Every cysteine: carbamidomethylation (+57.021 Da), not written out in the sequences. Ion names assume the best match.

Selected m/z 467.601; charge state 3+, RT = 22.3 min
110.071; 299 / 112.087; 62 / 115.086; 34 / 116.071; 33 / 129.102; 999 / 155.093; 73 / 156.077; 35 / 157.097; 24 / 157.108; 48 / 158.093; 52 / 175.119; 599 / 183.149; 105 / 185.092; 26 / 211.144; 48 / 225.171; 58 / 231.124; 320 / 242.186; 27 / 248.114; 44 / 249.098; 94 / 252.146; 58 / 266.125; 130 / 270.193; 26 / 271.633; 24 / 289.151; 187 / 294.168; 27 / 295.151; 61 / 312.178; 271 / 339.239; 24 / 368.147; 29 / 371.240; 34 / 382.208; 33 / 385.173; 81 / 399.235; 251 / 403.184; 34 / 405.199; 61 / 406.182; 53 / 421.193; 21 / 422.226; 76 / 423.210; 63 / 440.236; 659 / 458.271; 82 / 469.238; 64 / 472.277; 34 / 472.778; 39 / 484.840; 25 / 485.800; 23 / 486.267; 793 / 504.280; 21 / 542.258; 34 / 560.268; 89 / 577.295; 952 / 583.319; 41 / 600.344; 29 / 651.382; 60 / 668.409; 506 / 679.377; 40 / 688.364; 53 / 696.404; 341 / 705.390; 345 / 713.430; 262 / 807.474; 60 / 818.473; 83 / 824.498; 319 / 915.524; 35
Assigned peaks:
175.119: y1+ +R
312.178: y2+ +H
440.236: y3+ +Q
577.295: y4+ +H
289.151: y4++
705.390: y5+ +K
818.473: y6+ +L
915.524: y7+ +P
458.271: y7++
270.193: b2+ +RI
399.235: b3+ +E
486.267: b4+ +S
583.319: b5+ +P
696.404: b6+ +L
824.498: b7+ +K
157.108: y1-H2O+
158.093: y1-NH3+
294.168: y2-H2O+
295.151: y2-NH3+
422.226: y3-H2O+
423.210: y3-NH3+
560.268: y4-NH3+
688.364: y5-NH3+
382.208: b3-NH3+
469.238: b4-NH3+
679.377: b6-NH3+
807.474: b7-NH3+
472.277: b8-H2O++
371.240: a3+
668.409: a6+
157.097: int. SP-CO
183.149: int. PL-CO
185.092: int. SP
211.144: int. PL
242.186: int. LK
266.125: int. HQ
339.239: int. PLK
403.184: int. HQH
110.071: imm. H
112.087: imm. R-NH3
472.778: b8-H2O++ 13C
Putative peptide: RIESPLKHQHR
Probability correct: 99%
Competing matches: nothing close
Elemental formula: C60H101N23O16; Calculated monoisotopic mass: 1399.7797 Da; Matched intensity: 74%; Protein match: mRNA export factor RAE1 (RAE1, P78406); Position in protein: 206-216; Organism: Homo sapiens; Measured neutral mass: 1399.781 Da

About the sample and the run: This sample is of Homo sapiens origin. Sample details: clinical group: histologically normal; time: adult; material: rectum; extract: basic reversed-phase peptide fractionation; method: basic reversed-phase fractionation, LTQ Orbitrap Elite; fraction: 03. The sample was digested using trypsin. Fragmentation was carried out by HCD.